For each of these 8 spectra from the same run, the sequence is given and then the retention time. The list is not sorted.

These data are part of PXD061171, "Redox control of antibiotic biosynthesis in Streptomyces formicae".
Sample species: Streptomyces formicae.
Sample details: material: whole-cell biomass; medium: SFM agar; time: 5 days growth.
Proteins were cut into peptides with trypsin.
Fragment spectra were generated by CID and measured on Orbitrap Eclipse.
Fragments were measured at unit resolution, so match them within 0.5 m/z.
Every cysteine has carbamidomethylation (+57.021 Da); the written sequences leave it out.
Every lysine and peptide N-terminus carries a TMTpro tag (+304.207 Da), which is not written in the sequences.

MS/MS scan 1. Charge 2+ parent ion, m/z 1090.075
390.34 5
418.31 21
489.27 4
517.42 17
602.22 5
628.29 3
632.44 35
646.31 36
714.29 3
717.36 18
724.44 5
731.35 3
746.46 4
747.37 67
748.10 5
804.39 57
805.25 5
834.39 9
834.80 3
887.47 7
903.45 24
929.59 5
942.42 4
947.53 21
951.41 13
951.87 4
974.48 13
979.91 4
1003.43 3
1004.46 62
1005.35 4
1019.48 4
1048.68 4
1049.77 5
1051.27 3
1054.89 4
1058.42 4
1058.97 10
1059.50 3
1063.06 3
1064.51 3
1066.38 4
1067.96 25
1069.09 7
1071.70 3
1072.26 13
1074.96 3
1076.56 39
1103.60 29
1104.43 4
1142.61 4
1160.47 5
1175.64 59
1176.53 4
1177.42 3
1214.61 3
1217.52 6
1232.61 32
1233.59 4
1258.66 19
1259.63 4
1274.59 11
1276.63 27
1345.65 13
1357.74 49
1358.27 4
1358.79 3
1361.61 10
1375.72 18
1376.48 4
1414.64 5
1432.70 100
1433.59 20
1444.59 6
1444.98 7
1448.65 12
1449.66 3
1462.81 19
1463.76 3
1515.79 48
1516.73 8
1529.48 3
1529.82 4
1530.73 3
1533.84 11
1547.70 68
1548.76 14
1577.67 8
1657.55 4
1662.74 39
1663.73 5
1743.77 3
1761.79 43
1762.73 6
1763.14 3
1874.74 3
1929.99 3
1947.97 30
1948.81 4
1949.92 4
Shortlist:
- LVDDSLEVTVSAPTTDGR: 0.99
Labelled peaks: a1 = 390.34 | b1 = 418.31 | a2 = 489.27 | b2 = 517.42 | y6-H2O = 628.29 | b3 = 632.44 | y6 = 646.31 | y7 = 717.36 | b4 = 747.37 | y8 = 804.39 | y8 M+1 = 805.25 | b5 = 834.39 | y9 = 903.45 | b6-H2O = 929.59 | b6 = 947.53 | y10 = 1004.46 | y10 M+1 = 1005.35 | a7 = 1048.68 | b7 = 1076.56 | y11 = 1103.60 | y11 M+1 = 1104.43 | b8 = 1175.64 | b8 M+1 = 1176.53 | y12-H2O = 1214.61 | y12 = 1232.61 | y12 M+1 = 1233.59 | b9-H2O = 1258.66 | b9-H2O M+1 = 1259.63 | b9 = 1276.63 | y13 = 1345.65 | b10-H2O = 1357.74 | b10 = 1375.72 | y14-H2O = 1414.64 | y14 = 1432.70 | y14 M+1 = 1433.59 | b11 = 1462.81 | b11 M+1 = 1463.76 | b12-H2O = 1515.79 | b12-H2O M+1 = 1516.73 | y15-H2O = 1529.82 | b12 = 1533.84 | y15 = 1547.70 | y15 M+1 = 1548.76 | y16 = 1662.74 | y16 M+1 = 1663.73 | y17-H2O = 1743.77 | y17 = 1761.79 | y17 M+1 = 1762.73 | b16-H2O = 1929.99 | b16 = 1947.97 | b16 M+1 = 1948.81
RT (min): 76.9

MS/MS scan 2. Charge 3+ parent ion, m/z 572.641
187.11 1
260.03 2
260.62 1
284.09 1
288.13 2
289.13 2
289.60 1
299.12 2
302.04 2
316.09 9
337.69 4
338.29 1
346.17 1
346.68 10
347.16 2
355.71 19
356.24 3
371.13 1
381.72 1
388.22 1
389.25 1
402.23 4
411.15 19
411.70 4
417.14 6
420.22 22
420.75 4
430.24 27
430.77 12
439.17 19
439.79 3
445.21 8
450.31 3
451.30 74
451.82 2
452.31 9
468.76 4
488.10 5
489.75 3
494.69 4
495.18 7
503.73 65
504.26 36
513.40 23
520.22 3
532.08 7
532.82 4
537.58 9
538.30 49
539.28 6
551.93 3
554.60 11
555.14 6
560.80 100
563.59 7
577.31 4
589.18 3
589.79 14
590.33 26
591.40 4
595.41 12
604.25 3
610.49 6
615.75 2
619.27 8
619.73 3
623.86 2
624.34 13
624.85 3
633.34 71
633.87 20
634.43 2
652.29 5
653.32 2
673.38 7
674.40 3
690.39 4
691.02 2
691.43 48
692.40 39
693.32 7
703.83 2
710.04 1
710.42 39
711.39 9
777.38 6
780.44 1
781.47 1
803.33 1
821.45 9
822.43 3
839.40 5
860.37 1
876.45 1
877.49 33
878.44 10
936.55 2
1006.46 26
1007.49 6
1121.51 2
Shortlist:
- DGLTWEDGSK: 0.99
Labelled peaks: y4(2+) = 355.71 | b1 or y5(2+) = 420.22 | b5-H2O(2+) = 430.24 | b5(2+) = 439.17 | y1 = 451.30 | b6(2+) = 503.73 | y6(2+) = 513.40 | y2 = 538.30 | y2 M+1 = 539.28 | y3-H2O = 577.31 | b8(2+) = 589.79 | b3 = 590.33 | b3 M+1 = 591.40 | y3 = 595.41 | b9-H2O(2+) = 624.34 | b9(2+) = 633.34 | b4-H2O = 673.38 | b4-H2O M+1 = 674.40 | b4 = 691.43 | y4 = 710.42 | y4 M+1 = 711.39 | y5-H2O = 821.45 | y5 = 839.40 | b5 = 877.49 | b5 M+1 = 878.44 | b6 = 1006.46 | b7 = 1121.51
RT (min): 65.0

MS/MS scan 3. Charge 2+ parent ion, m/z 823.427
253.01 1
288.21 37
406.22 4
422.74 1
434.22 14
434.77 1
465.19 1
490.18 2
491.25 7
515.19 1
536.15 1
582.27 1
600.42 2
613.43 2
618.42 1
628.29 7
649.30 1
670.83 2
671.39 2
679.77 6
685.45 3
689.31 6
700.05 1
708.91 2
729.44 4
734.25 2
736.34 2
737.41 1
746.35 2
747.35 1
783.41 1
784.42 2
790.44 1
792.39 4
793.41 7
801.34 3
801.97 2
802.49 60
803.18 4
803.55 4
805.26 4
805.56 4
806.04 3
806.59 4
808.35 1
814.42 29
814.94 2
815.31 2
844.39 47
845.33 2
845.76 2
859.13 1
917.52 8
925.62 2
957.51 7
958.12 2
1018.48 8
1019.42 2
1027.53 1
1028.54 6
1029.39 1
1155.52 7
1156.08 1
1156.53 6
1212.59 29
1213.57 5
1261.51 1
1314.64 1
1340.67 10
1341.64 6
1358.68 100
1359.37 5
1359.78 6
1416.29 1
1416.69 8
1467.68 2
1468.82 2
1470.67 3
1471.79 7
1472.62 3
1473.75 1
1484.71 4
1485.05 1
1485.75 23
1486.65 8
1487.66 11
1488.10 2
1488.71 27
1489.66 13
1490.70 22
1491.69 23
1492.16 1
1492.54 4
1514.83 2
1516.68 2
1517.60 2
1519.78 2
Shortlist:
- EGHTDLAQSDLR: 0.99
Labelled peaks: y2 = 288.21 | a1 = 406.22 | b1 = 434.22 | b2 = 491.25 | b3 = 628.29 | y6 = 689.31 | b4 = 729.44 | y7-H2O = 784.42 | y7 = 802.49 | prec-H2O(2+) = 814.42 | b5 = 844.39 | b5 M+1 = 845.33 | y8 = 917.52 | b6 = 957.51 | y9 = 1018.48 | y9 M+1 = 1019.42 | b7 = 1028.54 | b7 M+1 = 1029.39 | y10 = 1155.52 | y11 = 1212.59 | y11 M+1 = 1213.57 | b10-H2O = 1340.67 | b10 = 1358.68 | b11 = 1471.79 | b11 M+1 = 1472.62
RT (min): 42.0

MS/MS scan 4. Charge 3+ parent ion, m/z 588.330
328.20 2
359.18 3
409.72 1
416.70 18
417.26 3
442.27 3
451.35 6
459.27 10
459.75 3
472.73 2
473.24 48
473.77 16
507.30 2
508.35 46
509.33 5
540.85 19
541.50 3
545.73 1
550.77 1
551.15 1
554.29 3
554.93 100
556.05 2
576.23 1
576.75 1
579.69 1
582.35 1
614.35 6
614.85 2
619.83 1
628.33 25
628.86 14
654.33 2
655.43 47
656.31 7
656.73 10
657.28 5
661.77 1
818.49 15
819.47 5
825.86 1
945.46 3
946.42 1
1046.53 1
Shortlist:
- HFQDLYFGK: 0.99
Labelled peaks: b3(2+) = 359.18 | b4(2+) = 416.70 | b1 = 442.27 | y1 = 451.35 | b5(2+) = 473.24 | y2 = 508.35 | y2 M+1 = 509.33 | b6(2+) = 554.93 | b7(2+) = 628.33 | y3 = 655.43 | y3 M+1 = 656.31 | b8(2+) = 656.73 | y4 = 818.49 | y4 M+1 = 819.47 | b5 = 945.46 | b5 M+1 = 946.42
RT (min): 72.9

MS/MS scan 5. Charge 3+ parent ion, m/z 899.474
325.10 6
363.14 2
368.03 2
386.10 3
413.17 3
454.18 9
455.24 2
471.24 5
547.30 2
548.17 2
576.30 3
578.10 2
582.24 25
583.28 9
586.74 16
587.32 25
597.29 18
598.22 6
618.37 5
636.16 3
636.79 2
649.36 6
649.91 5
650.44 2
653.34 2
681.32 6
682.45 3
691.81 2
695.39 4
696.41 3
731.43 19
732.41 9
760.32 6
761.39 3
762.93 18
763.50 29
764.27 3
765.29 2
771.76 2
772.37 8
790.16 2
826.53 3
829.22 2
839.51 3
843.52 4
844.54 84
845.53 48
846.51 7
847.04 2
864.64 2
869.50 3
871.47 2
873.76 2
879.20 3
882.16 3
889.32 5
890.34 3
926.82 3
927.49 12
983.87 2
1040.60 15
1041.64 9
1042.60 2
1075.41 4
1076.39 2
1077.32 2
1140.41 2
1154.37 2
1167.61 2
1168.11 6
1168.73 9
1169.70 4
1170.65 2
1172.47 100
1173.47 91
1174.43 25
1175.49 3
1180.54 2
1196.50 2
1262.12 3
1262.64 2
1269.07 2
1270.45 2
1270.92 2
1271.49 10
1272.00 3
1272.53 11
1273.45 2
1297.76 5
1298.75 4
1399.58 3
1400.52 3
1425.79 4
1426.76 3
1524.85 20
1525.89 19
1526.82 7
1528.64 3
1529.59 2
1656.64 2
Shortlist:
- LEAILPVQEQVPGEEYPHGMR: 0.99
Labelled peaks: y3 = 363.14 | b2 = 547.30 | y10(2+) = 586.74 | y5 = 597.29 | y5 M+1 = 598.22 | b3 = 618.37 | y11(2+) = 636.16 | b4 = 731.43 | b4 M+1 = 732.41 | y6 = 760.32 | y6 M+1 = 761.39 | b11(2+) = 762.93 | b5-H2O = 826.53 | b5 = 844.54 | b5 M+1 = 845.53 | y7 = 889.32 | y7 M+1 = 890.34 | y16(2+) = 926.82 | b7 = 1040.60 | b7 M+1 = 1041.64 | y9 = 1075.41 | y9 M+1 = 1076.39 | b8 = 1168.73 | b8 M+1 = 1169.70 | y10 = 1172.47 | y10 M+1 = 1173.47 | y11 = 1271.49 | b9 = 1297.76 | b9 M+1 = 1298.75 | y12 = 1399.58 | y12 M+1 = 1400.52 | b10 = 1425.79 | b10 M+1 = 1426.76 | b11 = 1524.85 | b11 M+1 = 1525.89 | y13 = 1528.64 | y13 M+1 = 1529.59 | y14 = 1656.64
RT (min): 82.2

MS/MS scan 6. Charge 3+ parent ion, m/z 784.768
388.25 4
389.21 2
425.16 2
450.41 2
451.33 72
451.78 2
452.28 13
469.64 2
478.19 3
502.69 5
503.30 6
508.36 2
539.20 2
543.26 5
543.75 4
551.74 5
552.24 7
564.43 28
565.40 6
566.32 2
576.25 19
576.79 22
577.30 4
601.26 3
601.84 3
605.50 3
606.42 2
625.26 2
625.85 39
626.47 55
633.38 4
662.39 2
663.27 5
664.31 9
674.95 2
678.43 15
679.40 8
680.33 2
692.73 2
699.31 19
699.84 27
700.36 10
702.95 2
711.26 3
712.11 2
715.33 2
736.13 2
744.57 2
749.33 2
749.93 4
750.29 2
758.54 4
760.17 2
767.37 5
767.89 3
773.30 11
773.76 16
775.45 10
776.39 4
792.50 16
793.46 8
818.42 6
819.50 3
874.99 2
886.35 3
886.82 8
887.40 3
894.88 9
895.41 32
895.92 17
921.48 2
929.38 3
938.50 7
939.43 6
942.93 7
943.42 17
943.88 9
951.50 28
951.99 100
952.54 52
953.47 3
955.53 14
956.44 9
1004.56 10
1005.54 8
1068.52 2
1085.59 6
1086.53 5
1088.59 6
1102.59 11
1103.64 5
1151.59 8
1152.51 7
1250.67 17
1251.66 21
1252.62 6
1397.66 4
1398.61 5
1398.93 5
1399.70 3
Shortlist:
- VLGDEWFVFYNNLK: 0.99
Labelled peaks: y1 = 451.33 | y2 = 564.43 | y2 M+1 = 565.40 | b7(2+) = 576.79 | b8(2+) = 625.85 | y3 = 678.43 | y3 M+1 = 679.40 | b9(2+) = 699.84 | y9(2+) = 767.89 | y4-NH3 = 775.45 | y4-NH3 M+1 = 776.39 | y4 = 792.50 | y4 M+1 = 793.46 | b5 = 818.42 | b5 M+1 = 819.50 | b12(2+) = 895.41 | y5-NH3 = 938.50 | b13(2+) = 951.99 | y5 = 955.53 | y5 M+1 = 956.44 | b6 = 1004.56 | b6 M+1 = 1005.54 | y6-NH3 = 1085.59 | y6 = 1102.59 | y6 M+1 = 1103.64 | b7 = 1151.59 | b7 M+1 = 1152.51 | b8 = 1250.67 | b9 = 1397.66
RT (min): 106.1

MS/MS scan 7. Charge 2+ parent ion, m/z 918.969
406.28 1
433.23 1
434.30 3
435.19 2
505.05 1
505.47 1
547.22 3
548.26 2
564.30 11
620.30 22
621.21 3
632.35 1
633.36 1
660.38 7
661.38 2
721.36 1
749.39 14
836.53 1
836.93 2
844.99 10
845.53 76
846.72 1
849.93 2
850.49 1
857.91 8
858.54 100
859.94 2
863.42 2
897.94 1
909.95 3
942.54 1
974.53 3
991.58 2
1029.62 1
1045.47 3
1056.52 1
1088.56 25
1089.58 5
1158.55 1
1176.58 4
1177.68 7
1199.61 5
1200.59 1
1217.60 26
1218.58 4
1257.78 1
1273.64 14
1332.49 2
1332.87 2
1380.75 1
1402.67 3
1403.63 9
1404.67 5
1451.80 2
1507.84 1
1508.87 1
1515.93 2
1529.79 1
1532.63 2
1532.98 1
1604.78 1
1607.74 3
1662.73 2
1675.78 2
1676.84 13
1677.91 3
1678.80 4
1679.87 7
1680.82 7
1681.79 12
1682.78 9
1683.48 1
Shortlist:
- EADEPGAALDEIFR: 0.99
Labelled peaks: b1 = 434.30 | y4-NH3 = 547.22 | y4 = 564.30 | b3 = 620.30 | b3 M+1 = 621.21 | b4 = 749.39 | y7-H2O = 845.53 | y7-H2O M+1 = 846.72 | y7 = 863.42 | prec-H2O(2+) = 909.95 | b8 = 1045.47 | y10 = 1088.56 | y10 M+1 = 1089.58 | b9 = 1158.55 | y11-H2O = 1199.61 | y11 = 1217.60 | y11 M+1 = 1218.58 | b10 = 1273.64 | b11 = 1402.67 | y13 = 1403.63 | y13 M+1 = 1404.67 | b13 = 1662.73
RT (min): 87.5

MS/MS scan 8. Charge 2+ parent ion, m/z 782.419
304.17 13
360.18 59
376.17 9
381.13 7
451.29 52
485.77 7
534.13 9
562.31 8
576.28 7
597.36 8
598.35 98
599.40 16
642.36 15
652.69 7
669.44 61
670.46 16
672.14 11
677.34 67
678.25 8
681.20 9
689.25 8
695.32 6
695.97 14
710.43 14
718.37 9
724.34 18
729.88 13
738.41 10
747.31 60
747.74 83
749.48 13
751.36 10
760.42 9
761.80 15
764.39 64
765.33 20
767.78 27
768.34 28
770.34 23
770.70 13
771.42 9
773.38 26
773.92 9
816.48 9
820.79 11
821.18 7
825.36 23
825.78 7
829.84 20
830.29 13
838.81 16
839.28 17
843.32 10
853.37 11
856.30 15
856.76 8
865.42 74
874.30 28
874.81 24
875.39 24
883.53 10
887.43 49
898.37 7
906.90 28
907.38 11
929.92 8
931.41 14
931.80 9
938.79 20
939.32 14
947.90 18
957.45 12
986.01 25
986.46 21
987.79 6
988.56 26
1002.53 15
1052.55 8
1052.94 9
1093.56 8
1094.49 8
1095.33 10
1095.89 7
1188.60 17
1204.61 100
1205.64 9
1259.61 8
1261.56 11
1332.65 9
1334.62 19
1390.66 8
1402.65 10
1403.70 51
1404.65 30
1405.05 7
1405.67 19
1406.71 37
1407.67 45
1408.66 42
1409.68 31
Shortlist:
- AGEDVVLTDGAGR: 0.99
Labelled peaks: y4 = 360.18 | b1 = 376.17 | b3 = 562.31 | y6 = 576.28 | b4 = 677.34 | b4 M+1 = 678.25 | y7 = 689.25 | prec-H2O(2+) = 773.38 | y9 = 887.43 | b7 = 988.56 | y10 = 1002.53 | y12 = 1188.60 | b9 = 1204.61 | b9 M+1 = 1205.64 | b10 = 1261.56 | b11 = 1332.65
RT (min): 53.7